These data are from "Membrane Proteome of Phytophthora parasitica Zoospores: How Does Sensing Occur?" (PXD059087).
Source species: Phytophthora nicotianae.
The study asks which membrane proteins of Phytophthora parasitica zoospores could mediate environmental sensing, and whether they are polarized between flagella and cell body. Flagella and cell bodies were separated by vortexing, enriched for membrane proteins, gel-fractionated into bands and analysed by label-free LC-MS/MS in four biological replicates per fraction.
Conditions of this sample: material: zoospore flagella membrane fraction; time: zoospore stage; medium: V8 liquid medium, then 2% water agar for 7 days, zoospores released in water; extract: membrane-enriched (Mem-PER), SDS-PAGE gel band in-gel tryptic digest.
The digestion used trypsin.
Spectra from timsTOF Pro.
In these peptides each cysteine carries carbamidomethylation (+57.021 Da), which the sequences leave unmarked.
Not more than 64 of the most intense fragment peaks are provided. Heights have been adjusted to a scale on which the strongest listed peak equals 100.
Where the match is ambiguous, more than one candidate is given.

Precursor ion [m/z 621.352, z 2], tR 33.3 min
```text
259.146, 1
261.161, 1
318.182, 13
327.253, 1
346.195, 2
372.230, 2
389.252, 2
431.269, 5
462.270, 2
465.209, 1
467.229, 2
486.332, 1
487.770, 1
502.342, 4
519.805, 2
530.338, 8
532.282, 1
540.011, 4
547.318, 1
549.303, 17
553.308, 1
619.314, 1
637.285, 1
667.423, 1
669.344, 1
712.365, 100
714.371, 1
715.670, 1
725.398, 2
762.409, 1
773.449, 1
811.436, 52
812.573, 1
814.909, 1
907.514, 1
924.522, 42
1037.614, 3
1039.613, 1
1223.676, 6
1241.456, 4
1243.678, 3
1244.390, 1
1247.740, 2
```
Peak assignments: 462.270 y4, 549.303 y5 +S, 712.365 y6 +Y, 811.436 y7 +V, 924.522 y8 +L, 1037.614 y9 +L, 318.182 b3 +GFL, 431.269 b4 +L, 530.338 b5 +V, 532.282 y5-NH3, 502.342 a5, 261.161 int. FL
Putative peptide: GFLLVYSVTSR (99%)
Modified residues: none
Formula: C58H92N14O16
Calculated monoisotopic mass: 1240.6816 Da
Bond coverage: 6 of 10
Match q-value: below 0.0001
Protein match: Ras protein 1 (AM587_10017092, W2MSC6)
Taxon: Phytophthora nicotianae
Neutral mass: 1240.689 Da